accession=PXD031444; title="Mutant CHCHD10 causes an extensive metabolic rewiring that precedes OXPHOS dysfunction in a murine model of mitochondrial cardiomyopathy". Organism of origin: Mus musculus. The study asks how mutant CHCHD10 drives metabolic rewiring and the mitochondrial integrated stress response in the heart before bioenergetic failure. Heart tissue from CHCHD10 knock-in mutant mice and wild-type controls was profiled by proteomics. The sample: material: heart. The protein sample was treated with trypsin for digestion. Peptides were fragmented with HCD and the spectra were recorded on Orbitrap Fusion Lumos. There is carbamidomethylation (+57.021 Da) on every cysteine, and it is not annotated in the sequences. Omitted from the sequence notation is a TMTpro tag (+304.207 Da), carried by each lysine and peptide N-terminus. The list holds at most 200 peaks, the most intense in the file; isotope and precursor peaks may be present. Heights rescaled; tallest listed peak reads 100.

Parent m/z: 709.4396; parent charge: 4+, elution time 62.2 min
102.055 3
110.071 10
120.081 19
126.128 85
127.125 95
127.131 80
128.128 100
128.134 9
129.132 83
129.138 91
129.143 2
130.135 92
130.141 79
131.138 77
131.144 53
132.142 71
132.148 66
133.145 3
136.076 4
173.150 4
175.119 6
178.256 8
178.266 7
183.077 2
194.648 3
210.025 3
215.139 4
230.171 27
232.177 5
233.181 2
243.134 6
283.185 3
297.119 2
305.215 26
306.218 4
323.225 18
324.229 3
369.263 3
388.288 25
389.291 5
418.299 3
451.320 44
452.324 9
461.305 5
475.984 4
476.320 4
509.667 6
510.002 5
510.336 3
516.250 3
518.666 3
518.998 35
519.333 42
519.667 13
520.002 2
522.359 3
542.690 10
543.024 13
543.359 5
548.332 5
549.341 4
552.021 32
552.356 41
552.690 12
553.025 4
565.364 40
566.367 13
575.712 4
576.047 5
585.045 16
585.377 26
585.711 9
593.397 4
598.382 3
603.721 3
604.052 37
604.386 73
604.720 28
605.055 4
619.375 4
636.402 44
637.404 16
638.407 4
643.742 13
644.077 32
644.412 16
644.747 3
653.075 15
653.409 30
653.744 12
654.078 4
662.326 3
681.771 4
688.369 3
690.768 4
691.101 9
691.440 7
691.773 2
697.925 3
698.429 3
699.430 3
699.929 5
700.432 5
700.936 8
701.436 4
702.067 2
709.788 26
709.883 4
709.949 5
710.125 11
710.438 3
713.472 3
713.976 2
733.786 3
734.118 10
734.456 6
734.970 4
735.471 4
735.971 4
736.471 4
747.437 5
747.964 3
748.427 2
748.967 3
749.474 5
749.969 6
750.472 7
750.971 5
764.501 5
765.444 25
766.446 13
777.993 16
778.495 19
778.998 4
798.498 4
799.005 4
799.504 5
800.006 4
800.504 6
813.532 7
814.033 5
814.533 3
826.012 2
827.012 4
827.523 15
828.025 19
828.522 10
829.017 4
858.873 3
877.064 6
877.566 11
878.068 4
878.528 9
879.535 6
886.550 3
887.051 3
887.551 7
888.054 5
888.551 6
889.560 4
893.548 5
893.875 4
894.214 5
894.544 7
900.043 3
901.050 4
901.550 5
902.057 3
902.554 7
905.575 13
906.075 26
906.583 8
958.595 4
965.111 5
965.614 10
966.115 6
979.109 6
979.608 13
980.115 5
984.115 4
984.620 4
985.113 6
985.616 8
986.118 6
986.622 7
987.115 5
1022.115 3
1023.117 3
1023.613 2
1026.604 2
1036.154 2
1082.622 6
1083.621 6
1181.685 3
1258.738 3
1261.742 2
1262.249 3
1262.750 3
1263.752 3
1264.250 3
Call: KKQQEVVGFLEANK
Posterior probability: 0.99
Modified residues: only the fixed ones
Formula: C104[13C]28H220N24[15N]8O34
Precursor error: +4.3 ppm
Bond coverage: 11 of 13
Precursor neutral mass: 2833.729 Da
Residues the ladder does not order: K2-Q4
Ion assignments: 451.320 y1, 565.364 y2, 283.185 y2 2+, 636.402 y3, 765.444 y4, 878.528 y5, 1082.622 y7, 1181.685 y8, 369.263 b1 2+, 713.472 b4 2+, 475.984 b4 3+, 777.993 b5 2+, 518.998 b5 3+, 827.523 b6 2+, 552.021 b6 3+, 877.064 b7 2+, 585.045 b7 3+, 905.575 b8 2+, 604.052 b8 3+, 979.109 b9 2+, 653.075 b9 3+, 690.768 b10 3+, 733.786 b11 3+, 548.332 y2-NH3, 619.375 y3-NH3, 747.437 y4-H2O, 102.055 imm E, 120.081 imm F, 305.215 intact tag, 126.128 reporter ion, 127.125 reporter ion, 127.131 reporter ion, 128.128 reporter ion, 128.134 reporter ion, 129.132 reporter ion, 129.138 reporter ion, 129.143 reporter ion, 130.135 reporter ion, 130.141 reporter ion, 131.138 reporter ion, 131.144 reporter ion, 132.142 reporter ion, 132.148 reporter ion, 133.145 reporter ion, 306.218 intact tag M+1, 452.324 y1 M+1, 476.320 b4 3+ M+1, 519.333 b5 3+ M+1, 519.667 b5 3+ M+2, 520.002 b5 3+ M+3, 552.356 b6 3+ M+1, 552.690 b6 3+ M+2, 553.025 b6 3+ M+3, 566.367 y2 M+1, 585.377 b7 3+ M+1, 585.711 b7 3+ M+2, 604.386 b8 3+ M+1, 604.720 b8 3+ M+2, 605.055 b8 3+ M+3, 637.404 y3 M+1, 638.407 y3 M+2, 653.409 b9 3+ M+1, 653.744 b9 3+ M+2, 654.078 b9 3+ M+3, 713.976 b4 2+ M+1, 766.446 y4 M+1, 778.495 b5 2+ M+1, 778.998 b5 2+ M+2, 828.025 b6 2+ M+1, 828.522 b6 2+ M+2, 829.017 b6 2+ M+3, 877.566 b7 2+ M+1, 878.068 b7 2+ M+2, 879.535 y5 M+1, 906.075 b8 2+ M+1, 906.583 b8 2+ M+2, 1083.621 y7 M+1